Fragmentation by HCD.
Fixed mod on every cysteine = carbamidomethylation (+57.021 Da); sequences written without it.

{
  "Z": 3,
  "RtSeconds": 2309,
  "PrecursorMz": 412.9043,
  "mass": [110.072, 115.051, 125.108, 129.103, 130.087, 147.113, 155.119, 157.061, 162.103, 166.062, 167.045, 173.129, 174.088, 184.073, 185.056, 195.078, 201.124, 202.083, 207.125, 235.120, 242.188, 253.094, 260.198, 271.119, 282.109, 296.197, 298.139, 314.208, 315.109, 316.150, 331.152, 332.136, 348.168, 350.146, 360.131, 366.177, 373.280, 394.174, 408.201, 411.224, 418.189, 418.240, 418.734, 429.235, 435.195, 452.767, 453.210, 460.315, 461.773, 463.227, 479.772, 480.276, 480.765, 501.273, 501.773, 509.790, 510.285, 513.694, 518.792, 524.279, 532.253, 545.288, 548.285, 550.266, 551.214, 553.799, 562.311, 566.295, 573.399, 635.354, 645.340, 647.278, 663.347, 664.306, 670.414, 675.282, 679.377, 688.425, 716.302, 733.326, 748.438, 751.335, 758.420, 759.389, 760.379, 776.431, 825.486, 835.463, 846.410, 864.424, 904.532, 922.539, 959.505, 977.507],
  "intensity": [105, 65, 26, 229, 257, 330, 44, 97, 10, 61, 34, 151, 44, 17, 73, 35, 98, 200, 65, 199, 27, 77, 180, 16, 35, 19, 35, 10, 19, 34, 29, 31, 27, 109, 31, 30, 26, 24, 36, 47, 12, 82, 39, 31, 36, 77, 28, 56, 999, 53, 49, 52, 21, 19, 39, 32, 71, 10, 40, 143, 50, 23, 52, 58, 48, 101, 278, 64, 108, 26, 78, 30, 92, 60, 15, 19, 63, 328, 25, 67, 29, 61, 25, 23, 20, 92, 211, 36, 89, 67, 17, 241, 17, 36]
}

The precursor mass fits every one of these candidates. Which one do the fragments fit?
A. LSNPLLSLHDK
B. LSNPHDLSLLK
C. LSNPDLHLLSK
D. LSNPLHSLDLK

B, that is, LSNPHDLSLLK.

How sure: 99%
Identified fragments:
147.113 y1+ +K
260.198 y2+ +L
373.280 y3+ +L
460.315 y4+ +S
573.399 y5+ +L
688.425 y6+ +D
825.486 y7+ +H
922.539 y8+ +P
461.773 y8++
518.792 y9++ +N
562.311 y10++ +S
201.124 b2+ +LS
664.306 b6+
864.424 b8+ +LS
977.507 b9+ +L
129.103 y1-H2O+
130.087 y1-NH3+
242.188 y2-H2O+
670.414 y6-H2O+
904.532 y8-H2O+
452.767 y8-H2O++
509.790 y9-H2O++
510.285 y9-NH3++
553.799 y10-NH3++
298.139 b3-NH3+
532.253 b5-NH3+
647.278 b6-NH3+
846.410 b8-H2O+
959.505 b9-H2O+
173.129 a2+
174.088 internal SN-CO
184.073 internal SN-H2O
202.083 internal SN
207.125 internal PH-CO
235.120 internal PH
253.094 internal HD
296.197 internal LSL-H2O
314.208 internal LSL
316.150 internal DLS
350.146 internal PHD
366.177 internal HDL
429.235 internal DLSL
453.210 internal HDLS
550.266 internal PHDLS
663.347 internal PHDLSL
110.072 imm H